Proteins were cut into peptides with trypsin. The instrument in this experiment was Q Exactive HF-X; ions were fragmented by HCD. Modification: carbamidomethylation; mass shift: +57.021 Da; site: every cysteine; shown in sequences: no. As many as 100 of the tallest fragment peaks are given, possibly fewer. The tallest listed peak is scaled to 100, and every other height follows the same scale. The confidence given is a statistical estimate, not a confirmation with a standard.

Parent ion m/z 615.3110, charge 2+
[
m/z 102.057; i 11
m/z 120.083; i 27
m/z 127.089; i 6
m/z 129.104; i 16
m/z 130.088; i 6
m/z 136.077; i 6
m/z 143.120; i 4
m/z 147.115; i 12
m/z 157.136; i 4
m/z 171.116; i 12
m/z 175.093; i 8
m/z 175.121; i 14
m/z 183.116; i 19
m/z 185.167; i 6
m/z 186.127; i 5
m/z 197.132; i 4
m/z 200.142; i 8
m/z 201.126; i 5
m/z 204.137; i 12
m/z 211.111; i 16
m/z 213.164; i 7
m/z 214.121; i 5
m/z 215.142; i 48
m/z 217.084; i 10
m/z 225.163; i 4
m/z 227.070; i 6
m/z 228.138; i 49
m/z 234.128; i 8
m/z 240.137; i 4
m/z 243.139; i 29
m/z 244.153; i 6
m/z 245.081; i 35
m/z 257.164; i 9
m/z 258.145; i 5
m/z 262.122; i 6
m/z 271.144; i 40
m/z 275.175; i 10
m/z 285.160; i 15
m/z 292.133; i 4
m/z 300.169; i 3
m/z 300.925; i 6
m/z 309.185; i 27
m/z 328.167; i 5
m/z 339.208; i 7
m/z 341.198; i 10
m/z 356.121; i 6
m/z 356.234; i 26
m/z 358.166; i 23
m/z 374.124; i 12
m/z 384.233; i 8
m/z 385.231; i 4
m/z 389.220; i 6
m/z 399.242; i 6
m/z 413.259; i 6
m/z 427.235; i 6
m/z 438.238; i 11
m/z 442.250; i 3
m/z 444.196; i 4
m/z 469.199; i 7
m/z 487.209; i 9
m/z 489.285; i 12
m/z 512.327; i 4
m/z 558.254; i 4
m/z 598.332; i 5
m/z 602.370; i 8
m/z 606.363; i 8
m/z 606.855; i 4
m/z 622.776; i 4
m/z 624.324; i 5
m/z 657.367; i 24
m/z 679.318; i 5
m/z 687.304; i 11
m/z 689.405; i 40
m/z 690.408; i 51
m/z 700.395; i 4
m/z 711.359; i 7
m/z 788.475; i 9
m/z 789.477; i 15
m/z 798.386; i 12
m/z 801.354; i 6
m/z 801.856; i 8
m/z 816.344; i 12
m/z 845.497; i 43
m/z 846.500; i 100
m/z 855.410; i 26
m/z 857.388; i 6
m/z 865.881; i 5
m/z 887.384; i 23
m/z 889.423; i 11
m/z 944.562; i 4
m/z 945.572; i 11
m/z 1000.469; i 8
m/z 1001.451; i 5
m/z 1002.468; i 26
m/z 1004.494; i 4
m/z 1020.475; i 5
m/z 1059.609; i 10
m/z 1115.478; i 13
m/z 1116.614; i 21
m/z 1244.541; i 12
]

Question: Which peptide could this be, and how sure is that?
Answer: LNFGSSWYQK - almost certain

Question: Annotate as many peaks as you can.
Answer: immonium F (120.08), y1-H2O (129.10), y1-NH3 (130.09), immonium Y (136.08), y1 (147.12), a2 (200.14), b2-NH3 (211.11), b2 (228.14), y2-H2O (257.16), y2-NH3 (258.15), y2 (275.18), y3 (438.24), y4 (624.32), y5 (711.36), y6 (798.39), y7 (855.41), y8 (1002.47)
Likely co-fragmented peptide: IGGGVGVSLSNLR, charge 2, m/z 614.86; its peaks: b2 (171.12), y1 (175.12), b4 (285.16), y4 (489.29), y5 (602.37), y6 (689.41), y7 (788.48), y8 (845.50), y9 (944.56)